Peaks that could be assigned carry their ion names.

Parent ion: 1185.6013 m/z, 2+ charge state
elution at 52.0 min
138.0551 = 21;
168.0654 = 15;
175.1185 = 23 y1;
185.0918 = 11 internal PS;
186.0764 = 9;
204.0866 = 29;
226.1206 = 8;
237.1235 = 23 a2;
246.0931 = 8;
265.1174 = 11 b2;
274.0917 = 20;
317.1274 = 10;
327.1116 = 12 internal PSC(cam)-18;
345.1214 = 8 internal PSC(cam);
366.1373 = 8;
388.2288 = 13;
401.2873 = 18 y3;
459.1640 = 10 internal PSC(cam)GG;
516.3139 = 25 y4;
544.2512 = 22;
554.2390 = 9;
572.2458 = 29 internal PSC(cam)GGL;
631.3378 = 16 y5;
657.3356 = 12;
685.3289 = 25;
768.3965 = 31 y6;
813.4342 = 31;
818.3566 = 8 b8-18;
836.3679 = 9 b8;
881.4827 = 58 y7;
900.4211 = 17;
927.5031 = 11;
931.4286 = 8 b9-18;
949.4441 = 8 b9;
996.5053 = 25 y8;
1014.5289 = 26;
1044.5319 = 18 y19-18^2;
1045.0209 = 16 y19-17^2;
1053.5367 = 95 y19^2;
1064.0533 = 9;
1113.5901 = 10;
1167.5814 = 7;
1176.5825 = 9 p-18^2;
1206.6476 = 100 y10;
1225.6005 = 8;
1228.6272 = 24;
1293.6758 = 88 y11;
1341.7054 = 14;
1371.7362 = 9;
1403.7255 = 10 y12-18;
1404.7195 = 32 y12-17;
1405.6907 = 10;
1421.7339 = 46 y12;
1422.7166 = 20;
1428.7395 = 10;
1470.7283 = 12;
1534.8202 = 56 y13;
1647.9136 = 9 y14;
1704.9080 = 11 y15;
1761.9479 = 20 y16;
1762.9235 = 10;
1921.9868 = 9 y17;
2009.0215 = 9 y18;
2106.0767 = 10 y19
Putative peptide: TYPSC(cam)GGLLQSPIDLHDDILR [0.90]
Molecular formula: C103H164N28O34S
Share of listed intensity explained: 67%
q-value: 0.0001
Organism: Bos taurus
Order not fixed by the main ion series: T1-Y2, P12-I13

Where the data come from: The sample was taken from Bos taurus. Sample details: strain: Holstein; material: rumen epithelium. The peptides result from digestion with trypsin. Instrument used: Q Exactive HF. Fragmentation used: HCD.